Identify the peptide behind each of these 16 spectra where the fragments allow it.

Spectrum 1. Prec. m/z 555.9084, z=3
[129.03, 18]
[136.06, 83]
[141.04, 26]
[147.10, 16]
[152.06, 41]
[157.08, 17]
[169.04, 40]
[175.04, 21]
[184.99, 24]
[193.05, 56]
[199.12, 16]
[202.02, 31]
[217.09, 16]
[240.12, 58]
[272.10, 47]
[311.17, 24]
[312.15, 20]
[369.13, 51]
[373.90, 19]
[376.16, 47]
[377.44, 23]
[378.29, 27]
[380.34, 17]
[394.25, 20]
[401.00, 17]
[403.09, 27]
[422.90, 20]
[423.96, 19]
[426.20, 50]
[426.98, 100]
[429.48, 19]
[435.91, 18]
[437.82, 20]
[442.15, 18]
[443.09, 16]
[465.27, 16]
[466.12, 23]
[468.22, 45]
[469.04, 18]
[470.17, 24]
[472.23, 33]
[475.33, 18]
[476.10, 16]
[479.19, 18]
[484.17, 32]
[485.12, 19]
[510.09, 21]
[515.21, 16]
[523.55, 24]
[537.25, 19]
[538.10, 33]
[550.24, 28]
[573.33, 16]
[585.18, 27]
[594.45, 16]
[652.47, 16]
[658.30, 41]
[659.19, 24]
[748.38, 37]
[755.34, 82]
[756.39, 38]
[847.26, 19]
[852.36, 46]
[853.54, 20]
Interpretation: SNDTSQT[+79.9663]PPGETVPR
Probability correct: 60%
Next best: SNDTS[+79.9663]QTPPGETVPR, probability 20%; SNDT[+79.9663]SQTPPGETVPR, probability 15%
Positional isomers that this scan does not fully resolve.
Source protein: Calpastatin (Cast, P51125)
Annotated peaks (first sequence): 426.98 y(8) 2+, 755.34 y(7), 272.10 y(2), 852.36 y(8), 468.22 y(9)-H3PO4 2+, 658.30 y(6), 756.39 y(7) M+1, 472.23 y(4), 484.17 b(10)-H3PO4 2+, 202.02 b(2), 378.29 y(7) 2+, 523.55 prec-H3PO4 3+, 184.99 b(2)-NH3, 175.04 y(1), 853.54 y(8) M+1, 157.08 y(1)-H2O

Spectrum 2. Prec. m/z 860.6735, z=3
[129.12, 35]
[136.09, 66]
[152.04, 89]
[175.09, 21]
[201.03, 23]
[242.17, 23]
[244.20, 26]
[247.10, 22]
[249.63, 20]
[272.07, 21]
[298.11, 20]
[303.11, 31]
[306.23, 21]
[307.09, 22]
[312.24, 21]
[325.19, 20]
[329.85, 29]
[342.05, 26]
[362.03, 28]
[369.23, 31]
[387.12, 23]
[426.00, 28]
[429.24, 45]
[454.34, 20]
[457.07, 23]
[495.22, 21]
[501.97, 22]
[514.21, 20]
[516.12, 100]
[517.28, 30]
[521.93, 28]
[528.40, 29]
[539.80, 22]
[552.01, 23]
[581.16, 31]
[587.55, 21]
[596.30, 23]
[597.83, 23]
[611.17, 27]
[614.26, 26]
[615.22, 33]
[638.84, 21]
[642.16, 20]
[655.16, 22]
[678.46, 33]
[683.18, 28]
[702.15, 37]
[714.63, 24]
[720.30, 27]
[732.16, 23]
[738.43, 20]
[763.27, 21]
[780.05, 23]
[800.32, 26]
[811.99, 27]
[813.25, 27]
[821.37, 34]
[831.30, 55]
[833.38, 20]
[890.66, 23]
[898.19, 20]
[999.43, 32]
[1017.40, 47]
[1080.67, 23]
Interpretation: none found

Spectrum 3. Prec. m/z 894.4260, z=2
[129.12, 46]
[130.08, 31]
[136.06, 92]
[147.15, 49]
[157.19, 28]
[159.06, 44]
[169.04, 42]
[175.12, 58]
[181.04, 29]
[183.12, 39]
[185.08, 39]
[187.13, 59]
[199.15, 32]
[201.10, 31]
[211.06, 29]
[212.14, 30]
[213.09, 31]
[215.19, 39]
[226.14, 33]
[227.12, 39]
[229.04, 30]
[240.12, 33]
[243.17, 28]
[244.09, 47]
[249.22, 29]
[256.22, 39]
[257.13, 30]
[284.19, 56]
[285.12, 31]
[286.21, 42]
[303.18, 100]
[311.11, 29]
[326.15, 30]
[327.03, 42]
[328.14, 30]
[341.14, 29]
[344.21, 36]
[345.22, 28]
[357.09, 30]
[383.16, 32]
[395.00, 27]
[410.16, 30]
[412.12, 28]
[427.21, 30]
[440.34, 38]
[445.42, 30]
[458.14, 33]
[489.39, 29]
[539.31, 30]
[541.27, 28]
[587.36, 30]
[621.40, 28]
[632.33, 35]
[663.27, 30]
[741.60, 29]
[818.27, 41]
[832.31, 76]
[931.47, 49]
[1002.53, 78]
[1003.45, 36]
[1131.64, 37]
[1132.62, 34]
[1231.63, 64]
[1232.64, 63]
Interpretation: FS[+79.9663]NKVEAIDAEEAKR as its M+1 isotope
Probability correct: 99%
Next best: none in contention
Elemental formula: C73H120N21O29P
Annotated peaks: 303.18 y(2), 1002.53 y(9), 175.12 y(1), 931.47 y(8), 818.27 y(7), 1131.64 y(10), 1003.45 y(9) M+1, 632.33 y(5), 157.19 y(1)-H2O, 412.12 b(3)-NH3

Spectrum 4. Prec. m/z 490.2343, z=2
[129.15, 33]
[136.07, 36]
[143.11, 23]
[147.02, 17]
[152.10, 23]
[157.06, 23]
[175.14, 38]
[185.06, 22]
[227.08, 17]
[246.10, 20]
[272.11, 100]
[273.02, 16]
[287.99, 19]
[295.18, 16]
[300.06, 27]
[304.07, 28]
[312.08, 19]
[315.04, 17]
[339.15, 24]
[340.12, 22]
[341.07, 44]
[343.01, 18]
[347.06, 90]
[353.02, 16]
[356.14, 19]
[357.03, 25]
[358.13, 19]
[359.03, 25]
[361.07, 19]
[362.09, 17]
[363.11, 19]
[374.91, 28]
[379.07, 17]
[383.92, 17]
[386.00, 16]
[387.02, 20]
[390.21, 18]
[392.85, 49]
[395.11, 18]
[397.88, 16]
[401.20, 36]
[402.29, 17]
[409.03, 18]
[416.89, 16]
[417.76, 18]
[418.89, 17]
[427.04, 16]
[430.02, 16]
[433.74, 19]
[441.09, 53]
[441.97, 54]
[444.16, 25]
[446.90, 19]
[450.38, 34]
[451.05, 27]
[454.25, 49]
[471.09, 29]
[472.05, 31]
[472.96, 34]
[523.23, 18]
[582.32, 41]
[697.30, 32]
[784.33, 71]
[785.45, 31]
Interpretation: TT[+79.9663]PTGGLPR
Probability correct: 60%
Next best: TTPT[+79.9663]GGLPR, probability 25%; T[+79.9663]TPTGGLPR, probability 15%
Positional isomers that this scan does not fully resolve.
Source protein: Zinc finger protein Pegasus (Ikzf5, Q8BU00)
Annotated peaks (first sequence): 272.11 y(2), 441.09 prec-H3PO4 2+, 175.14 y(1), 697.30 y(7), 157.06 y(1)-H2O, 185.06 b(2)-H3PO4

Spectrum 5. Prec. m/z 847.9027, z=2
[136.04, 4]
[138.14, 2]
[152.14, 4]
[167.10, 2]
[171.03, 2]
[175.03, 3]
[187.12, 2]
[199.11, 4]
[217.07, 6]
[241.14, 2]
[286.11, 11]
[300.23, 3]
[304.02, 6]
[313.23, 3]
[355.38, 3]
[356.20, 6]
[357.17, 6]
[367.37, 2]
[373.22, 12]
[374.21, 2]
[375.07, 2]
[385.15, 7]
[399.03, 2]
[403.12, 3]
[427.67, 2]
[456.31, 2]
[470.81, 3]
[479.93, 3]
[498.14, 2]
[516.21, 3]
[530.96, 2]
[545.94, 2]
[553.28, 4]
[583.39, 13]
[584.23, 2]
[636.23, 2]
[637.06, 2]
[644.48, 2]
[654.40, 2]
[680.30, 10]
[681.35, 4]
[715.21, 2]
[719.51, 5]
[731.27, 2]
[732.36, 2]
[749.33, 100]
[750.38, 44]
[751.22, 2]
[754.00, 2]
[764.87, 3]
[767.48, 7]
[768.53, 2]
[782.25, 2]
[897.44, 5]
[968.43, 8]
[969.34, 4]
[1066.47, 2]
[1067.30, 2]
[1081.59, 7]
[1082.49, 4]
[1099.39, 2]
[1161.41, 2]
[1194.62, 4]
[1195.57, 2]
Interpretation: TDSVIIADQTPT[+79.9663]PTR
Probability correct: 90%
Next best: TDSVIIADQT[+79.9663]PTPTR, probability 5%
Positional isomers that this scan does not fully resolve.
Elemental formula: C68H116N19O29P | Source protein: Cyclic AMP-dependent transcription factor ATF-7 (Atf7, Q8R0S1)
Annotated peaks (first sequence): 373.22 y(3), 286.11 b(3)-H2O, 968.43 y(9)-H3PO4, 1081.59 y(10)-H3PO4, 385.15 b(4)-H2O, 356.20 y(3)-NH3, 304.02 b(3), 217.07 b(2), 897.44 y(8)-H3PO4, 553.28 y(5)-H3PO4, 1194.62 y(11)-H3PO4, 199.11 b(2)-H2O, 1082.49 y(10)-H3PO4 M+1, 969.34 y(9)-H3PO4 M+1, 516.21 b(5), 403.12 b(4), 175.03 y(1), 782.25 y(7)-H3PO4, 456.31 y(4)-H3PO4, 654.40 y(6)-H3PO4, 375.07 a(4), 374.21 y(3) M+1, 1195.57 y(11)-H3PO4 M+1

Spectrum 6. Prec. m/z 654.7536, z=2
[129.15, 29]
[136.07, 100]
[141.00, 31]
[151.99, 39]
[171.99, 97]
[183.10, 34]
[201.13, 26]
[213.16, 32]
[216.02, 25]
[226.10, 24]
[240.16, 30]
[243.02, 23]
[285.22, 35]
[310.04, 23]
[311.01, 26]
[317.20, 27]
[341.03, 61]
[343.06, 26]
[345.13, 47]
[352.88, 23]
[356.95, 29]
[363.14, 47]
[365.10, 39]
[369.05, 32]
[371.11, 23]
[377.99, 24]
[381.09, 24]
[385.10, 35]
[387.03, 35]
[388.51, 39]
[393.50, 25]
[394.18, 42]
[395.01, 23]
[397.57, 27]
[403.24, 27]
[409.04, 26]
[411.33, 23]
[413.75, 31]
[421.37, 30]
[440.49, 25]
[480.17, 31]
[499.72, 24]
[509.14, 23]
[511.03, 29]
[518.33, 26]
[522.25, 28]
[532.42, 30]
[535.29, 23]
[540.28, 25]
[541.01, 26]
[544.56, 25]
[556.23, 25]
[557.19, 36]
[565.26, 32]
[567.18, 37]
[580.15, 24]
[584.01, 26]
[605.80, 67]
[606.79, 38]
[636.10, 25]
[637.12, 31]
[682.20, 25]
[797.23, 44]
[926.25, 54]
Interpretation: GNLEDDSYST[+79.9663]K
Probability correct: 75%
Next best: GNLEDDSYS[+79.9663]TK, probability 20%
Positional isomers that this scan does not fully resolve.
Source protein: STEAP1 protein (Steap1, Q9CWR7)
Annotated peaks (first sequence): 136.07 Y immonium, 171.99 b(2), 605.80 prec-H3PO4 2+, 926.25 y(8)-H3PO4, 797.23 y(7)-H3PO4, 567.18 y(5)-H3PO4, 285.22 b(3), 480.17 y(4)-H3PO4, 511.03 b(5)-H2O, 129.15 y(1)-H2O, 317.20 y(3)-H3PO4, 311.01 y(2)-NH3, 682.20 y(6)-H3PO4, 310.04 y(2)-H2O

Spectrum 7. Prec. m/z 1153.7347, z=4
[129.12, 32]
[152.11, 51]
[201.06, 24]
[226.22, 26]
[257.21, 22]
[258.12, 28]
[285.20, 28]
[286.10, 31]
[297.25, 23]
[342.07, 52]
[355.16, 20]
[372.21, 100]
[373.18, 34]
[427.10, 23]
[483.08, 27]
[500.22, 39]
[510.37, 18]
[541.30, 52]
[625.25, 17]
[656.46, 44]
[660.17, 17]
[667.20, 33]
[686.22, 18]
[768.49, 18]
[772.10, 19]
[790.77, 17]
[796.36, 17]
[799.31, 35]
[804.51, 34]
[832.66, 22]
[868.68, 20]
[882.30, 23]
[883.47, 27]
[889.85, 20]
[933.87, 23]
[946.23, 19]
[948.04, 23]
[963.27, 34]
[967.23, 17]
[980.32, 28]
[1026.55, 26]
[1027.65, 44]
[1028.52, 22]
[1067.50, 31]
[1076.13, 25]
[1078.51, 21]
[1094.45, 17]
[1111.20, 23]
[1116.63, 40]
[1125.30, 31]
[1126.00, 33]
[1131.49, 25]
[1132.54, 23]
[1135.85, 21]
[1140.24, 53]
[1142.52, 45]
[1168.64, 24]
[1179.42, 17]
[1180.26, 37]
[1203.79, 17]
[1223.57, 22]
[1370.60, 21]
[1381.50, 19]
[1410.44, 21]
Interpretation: unassigned

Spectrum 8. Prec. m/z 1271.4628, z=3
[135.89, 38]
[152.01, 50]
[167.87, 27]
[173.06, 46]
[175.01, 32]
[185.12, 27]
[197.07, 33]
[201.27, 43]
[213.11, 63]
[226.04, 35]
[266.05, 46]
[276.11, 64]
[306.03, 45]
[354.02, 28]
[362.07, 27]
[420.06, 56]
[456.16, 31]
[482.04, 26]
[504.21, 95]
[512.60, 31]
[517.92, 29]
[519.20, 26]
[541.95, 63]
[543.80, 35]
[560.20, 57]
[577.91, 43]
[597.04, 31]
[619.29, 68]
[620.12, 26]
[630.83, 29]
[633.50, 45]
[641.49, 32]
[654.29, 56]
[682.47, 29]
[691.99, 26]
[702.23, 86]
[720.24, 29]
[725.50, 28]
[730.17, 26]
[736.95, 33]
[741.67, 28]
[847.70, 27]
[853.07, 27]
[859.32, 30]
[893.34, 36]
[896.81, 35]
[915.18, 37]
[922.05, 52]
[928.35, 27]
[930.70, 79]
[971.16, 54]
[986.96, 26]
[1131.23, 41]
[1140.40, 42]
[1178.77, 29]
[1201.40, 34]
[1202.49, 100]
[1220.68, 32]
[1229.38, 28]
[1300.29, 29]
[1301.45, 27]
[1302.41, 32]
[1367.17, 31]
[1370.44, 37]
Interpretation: no peptide assigned

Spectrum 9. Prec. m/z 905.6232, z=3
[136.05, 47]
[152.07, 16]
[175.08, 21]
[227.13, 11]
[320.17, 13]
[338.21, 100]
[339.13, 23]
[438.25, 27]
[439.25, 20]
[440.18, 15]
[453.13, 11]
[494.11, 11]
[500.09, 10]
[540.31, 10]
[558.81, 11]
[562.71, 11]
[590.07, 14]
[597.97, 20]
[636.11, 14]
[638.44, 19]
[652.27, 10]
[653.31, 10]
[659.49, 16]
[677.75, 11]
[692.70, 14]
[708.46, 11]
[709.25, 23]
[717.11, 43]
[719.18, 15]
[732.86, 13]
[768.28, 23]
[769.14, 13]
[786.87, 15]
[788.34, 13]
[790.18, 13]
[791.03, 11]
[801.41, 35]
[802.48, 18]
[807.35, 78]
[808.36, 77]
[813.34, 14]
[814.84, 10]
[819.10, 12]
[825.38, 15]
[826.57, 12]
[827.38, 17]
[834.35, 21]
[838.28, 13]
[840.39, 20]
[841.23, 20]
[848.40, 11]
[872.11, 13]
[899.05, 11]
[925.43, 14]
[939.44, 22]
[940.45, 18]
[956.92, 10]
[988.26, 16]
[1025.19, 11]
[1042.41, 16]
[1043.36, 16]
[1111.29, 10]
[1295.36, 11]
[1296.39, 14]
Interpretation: unassigned

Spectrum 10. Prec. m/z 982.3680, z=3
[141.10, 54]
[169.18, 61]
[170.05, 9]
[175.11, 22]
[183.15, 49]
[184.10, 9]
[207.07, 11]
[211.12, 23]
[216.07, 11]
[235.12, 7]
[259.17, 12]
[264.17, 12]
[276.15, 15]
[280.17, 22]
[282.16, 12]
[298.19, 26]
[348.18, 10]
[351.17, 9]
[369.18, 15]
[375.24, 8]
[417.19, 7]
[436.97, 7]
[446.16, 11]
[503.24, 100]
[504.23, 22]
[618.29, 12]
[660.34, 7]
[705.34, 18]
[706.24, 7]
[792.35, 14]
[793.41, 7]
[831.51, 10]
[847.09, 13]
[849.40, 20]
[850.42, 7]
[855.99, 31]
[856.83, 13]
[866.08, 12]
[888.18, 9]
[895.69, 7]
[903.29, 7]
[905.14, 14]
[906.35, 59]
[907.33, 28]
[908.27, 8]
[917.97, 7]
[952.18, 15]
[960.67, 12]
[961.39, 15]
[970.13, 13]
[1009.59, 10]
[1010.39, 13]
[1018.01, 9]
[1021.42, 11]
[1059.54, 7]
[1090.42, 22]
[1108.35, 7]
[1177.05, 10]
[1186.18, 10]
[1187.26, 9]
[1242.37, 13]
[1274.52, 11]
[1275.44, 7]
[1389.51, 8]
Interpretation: APLSFTNPLHS[+79.9663]DDS[+79.9663]DS[+79.9663]DGGSSDGAVTR
Probability correct: 40%
Next best: APLSFT[+79.9663]NPLHS[+79.9663]DDS[+79.9663]DSDGGSSDGAVTR, probability 15%; APLSFT[+79.9663]NPLHS[+79.9663]DDSDS[+79.9663]DGGSSDGAVTR, probability 15%; APLSFT[+79.9663]NPLHSDDS[+79.9663]DS[+79.9663]DGGSSDGAVTR, probability 5%
Positional isomers that this scan does not fully resolve.
Annotated peaks (first sequence): 503.24 y(5), 169.18 b(2), 906.35 y(10), 141.10 a(2), 855.99 y(24)-H3PO4 3+, 907.33 y(10) M+1, 175.11 y(1), 504.23 y(5) M+1, 1090.42 y(12)-H3PO4, 849.40 y(9), 705.34 y(7), 369.18 b(4), 276.15 y(2), 792.35 y(8), 1010.39 y(19)-H3PO4 2+, 259.17 y(2)-NH3, 264.17 b(3)-H2O, 282.16 b(3), 618.29 y(6), 1021.42 y(11), 446.16 y(4), 351.17 b(4)-H2O, 375.24 y(3), 850.42 y(9) M+1, 1059.54 y(19) 2+, 1108.35 y(20) 2+, 706.24 y(7) M+1

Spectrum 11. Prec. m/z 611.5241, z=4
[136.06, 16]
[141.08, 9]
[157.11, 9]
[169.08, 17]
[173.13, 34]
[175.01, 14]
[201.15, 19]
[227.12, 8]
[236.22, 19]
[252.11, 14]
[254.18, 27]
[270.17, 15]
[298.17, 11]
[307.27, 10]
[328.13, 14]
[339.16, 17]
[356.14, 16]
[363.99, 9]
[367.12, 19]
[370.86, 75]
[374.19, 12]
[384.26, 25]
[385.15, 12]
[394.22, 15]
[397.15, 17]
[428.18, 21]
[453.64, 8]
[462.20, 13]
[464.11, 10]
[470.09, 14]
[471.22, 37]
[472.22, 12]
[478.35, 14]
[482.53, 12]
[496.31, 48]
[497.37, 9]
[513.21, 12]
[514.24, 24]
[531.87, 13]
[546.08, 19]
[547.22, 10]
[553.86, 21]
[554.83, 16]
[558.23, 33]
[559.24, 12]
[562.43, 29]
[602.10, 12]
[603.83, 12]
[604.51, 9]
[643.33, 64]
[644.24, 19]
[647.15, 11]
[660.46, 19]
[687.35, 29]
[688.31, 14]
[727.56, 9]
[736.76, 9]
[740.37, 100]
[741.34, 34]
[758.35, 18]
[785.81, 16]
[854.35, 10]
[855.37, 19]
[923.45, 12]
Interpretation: RPAS[+79.9663]PSS[+79.9663]PEHLPATPAESPAQR
Probability correct: 70%
Next best: RPAS[+79.9663]PS[+79.9663]SPEHLPATPAESPAQR, probability 15%; RPASPS[+79.9663]S[+79.9663]PEHLPATPAESPAQR, probability 10%
Positional isomers that this scan does not fully resolve.
Source protein: Sin3 histone deacetylase corepressor complex component SDS3 (Suds3, Q8BR65)
Annotated peaks (first sequence): 740.37 y(7)-H2O, 471.22 y(4), 741.34 y(7)-H2O M+1, 558.23 y(5), 687.35 y(6), 254.18 b(2), 514.24 y(10) 2+, 660.46 b(11) 2+, 855.37 y(8), 758.35 y(7), 356.14 y(3)-H2O, 394.22 b(4)-H3PO4, 688.31 y(6) M+1, 175.01 y(1), 374.19 y(3), 559.24 y(5) M+1, 472.22 y(4) M+1, 603.83 b(10) 2+, 157.11 y(1)-H2O

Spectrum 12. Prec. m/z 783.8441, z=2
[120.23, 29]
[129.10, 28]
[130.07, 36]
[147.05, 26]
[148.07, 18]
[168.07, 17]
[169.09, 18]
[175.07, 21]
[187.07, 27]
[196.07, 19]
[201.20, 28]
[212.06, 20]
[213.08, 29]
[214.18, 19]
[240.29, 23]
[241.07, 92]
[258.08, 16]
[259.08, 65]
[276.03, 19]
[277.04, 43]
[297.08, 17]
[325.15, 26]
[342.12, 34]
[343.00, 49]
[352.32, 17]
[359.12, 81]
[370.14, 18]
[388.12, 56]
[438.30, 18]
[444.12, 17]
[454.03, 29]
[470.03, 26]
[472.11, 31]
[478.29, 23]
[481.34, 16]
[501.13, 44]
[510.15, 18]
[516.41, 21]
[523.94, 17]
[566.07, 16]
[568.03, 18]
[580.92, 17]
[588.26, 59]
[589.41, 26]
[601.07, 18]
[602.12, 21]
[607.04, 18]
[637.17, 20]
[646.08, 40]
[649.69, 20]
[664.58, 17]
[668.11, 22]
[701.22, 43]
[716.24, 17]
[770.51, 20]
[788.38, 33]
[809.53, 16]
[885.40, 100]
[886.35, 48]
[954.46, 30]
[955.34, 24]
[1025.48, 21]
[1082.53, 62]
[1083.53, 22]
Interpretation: EGAEGAS[+79.9663]PSLSAAPSR
Probability correct: 99%
Next best: none in contention
Elemental formula: C60H100N19O28P | Source protein: ATPase family gene 2 protein homolog A (Afg2a, Q3UMC0)
Annotated peaks: 885.40 y(9), 359.12 y(3), 1082.53 y(12)-H3PO4, 588.26 y(6), 886.35 y(9) M+1, 501.13 y(5), 701.22 y(7), 342.12 y(3)-NH3, 788.38 y(8), 954.46 y(10)-H3PO4, 187.07 b(2), 589.41 y(6) M+1, 1083.53 y(12)-H3PO4 M+1, 1025.48 y(11)-H3PO4, 175.07 y(1), 169.09 b(2)-H2O, 444.12 b(5), 258.08 b(3)

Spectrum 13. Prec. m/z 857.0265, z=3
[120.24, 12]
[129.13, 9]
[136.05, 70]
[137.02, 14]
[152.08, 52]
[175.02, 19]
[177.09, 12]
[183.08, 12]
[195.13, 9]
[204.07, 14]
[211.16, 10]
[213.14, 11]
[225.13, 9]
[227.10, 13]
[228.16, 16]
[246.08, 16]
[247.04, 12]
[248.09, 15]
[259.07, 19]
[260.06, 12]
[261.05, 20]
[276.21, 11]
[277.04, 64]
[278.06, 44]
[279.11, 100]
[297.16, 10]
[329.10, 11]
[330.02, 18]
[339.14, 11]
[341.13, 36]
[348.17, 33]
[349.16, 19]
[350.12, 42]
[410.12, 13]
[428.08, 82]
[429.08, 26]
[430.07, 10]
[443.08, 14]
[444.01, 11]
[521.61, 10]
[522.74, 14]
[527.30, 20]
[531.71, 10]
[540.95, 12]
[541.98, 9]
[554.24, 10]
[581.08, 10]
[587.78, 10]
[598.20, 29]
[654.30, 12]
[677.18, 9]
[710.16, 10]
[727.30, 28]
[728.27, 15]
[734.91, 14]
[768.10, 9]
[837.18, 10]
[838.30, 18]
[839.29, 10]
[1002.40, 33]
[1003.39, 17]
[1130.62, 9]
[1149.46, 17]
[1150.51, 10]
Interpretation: INS[+79.9663]SGKES[+79.9663]PGSSEFFQEAVSHGK
Probability correct: 25%
Next best: INSS[+79.9663]GKES[+79.9663]PGSSEFFQEAVSHGK, probability 15%; INS[+79.9663]S[+79.9663]GKESPGSSEFFQEAVSHGK, probability 15%; INS[+79.9663]SGKESPGSS[+79.9663]EFFQEAVSHGK, probability 5%
Positional isomers that this scan does not fully resolve.
Annotated peaks (first sequence): 428.08 y(4), 350.12 b(7)-H3PO4 2+, 341.13 y(3), 1002.40 y(9), 598.20 y(6), 727.30 y(7), 429.08 y(4) M+1, 527.30 y(5), 838.30 y(8)-NH3 or y(16)-H3PO4 2+, 1149.46 y(10), 1003.39 y(9) M+1, 228.16 b(2), 728.27 y(7) M+1, 204.07 y(2), 410.12 y(4)-H2O, 1150.51 y(10) M+1, 297.16 b(3)-H3PO4

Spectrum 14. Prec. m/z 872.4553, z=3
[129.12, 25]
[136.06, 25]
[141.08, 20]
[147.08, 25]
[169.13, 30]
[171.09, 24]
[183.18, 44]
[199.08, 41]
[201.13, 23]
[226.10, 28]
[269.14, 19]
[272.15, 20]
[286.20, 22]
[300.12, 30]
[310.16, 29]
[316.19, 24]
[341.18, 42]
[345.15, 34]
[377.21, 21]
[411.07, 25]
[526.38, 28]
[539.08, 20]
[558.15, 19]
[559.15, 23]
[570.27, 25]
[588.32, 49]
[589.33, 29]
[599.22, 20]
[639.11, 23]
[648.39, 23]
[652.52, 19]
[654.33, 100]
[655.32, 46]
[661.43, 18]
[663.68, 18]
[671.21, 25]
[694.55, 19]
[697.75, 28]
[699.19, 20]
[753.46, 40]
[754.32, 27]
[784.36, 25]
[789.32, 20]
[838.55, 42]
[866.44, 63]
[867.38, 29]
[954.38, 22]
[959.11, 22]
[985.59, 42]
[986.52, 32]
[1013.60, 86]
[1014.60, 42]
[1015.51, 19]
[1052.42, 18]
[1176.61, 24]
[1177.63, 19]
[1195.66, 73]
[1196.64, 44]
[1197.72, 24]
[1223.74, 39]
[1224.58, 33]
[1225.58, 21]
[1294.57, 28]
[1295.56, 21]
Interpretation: ERPISLGIFPLPAGDGLLT[+79.9663]PDTQK
Probability correct: 95%
Next best: none in contention
Elemental formula: C115H188N29O38P | Source protein: C-Jun-amino-terminal kinase-interacting protein 4 (Spag9, Q58A65)
Annotated peaks: 1013.60 b(9), 588.32 y(5), 985.59 a(9), 838.55 a(8), 753.46 b(7) or y(14) 2+, 1223.74 b(11), 1224.58 y(11), 570.27 y(5)-H2O, 784.36 y(7)-H3PO4, 129.12 y(1)-H2O, 147.08 y(1), 648.39 y(12) 2+, 286.20 b(2), 377.21 b(7) 2+, 1225.58 y(11) M+1, 269.14 b(2)-NH3, 1052.42 y(9)

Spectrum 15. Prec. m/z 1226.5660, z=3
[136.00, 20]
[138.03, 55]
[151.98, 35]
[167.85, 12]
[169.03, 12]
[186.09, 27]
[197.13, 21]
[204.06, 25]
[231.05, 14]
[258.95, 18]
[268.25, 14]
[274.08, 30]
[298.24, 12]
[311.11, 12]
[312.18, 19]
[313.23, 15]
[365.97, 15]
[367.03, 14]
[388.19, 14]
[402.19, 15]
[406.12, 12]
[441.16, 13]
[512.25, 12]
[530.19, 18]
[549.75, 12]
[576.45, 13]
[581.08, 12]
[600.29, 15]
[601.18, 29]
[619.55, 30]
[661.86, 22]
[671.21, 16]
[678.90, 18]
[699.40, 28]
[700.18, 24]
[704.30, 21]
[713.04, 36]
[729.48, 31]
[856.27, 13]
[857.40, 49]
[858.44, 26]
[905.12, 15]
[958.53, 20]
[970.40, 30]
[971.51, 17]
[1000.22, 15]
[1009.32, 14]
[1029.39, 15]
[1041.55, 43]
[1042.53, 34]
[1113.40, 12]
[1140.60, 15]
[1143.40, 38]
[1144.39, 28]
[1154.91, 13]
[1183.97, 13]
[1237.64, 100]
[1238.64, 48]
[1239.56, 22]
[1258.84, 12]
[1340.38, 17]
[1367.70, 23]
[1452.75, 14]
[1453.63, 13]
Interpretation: unknown

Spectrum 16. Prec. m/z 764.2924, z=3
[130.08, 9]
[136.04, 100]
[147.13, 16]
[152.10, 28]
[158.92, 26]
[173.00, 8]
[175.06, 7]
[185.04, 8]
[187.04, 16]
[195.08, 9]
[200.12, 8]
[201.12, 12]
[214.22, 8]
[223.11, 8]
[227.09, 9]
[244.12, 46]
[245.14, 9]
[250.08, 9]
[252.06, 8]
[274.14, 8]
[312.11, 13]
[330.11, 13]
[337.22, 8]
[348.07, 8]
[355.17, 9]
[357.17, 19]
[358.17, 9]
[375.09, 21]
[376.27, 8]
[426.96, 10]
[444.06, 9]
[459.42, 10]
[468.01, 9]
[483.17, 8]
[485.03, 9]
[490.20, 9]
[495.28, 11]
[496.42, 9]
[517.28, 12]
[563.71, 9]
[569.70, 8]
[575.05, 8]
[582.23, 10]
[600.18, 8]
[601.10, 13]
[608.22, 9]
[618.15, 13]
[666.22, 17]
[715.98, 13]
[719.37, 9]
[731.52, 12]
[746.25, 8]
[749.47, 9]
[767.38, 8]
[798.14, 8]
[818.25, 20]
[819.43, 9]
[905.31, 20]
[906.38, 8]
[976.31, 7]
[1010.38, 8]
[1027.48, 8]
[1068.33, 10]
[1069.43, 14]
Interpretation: SVAS[+79.9663]NQS[+79.9663]EMEYSSLQDMPK
Probability correct: 70%
Next best: SVASNQS[+79.9663]EMEYS[+79.9663]SLQDMPK, probability 10%; SVASNQS[+79.9663]EMEY[+79.9663]SSLQDMPK, probability 5%
Positional isomers that this scan does not fully resolve.
Source protein: Cell cycle and apoptosis regulator protein 2 (Ccar2, Q8VDP4)
Annotated peaks (first sequence): 136.04 Y immonium, 244.12 y(2), 158.92 a(2), 375.09 y(3), 905.31 y(8), 818.25 y(7), 187.04 b(2), 147.13 y(1), 618.15 y(5), 1068.33 y(9), 227.09 y(2)-NH3, 819.43 y(7) M+1, 490.20 y(4), 906.38 y(8) M+1, 600.18 y(5)-H2O

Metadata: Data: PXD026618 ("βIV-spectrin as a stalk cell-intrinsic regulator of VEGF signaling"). The sample was sourced from Mus musculus. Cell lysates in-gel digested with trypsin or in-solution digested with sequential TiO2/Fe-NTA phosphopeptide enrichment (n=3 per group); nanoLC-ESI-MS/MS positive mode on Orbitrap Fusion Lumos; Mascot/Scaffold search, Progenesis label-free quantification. Run on Orbitrap Fusion Lumos. Fragment tolerance: 0.5 m/z.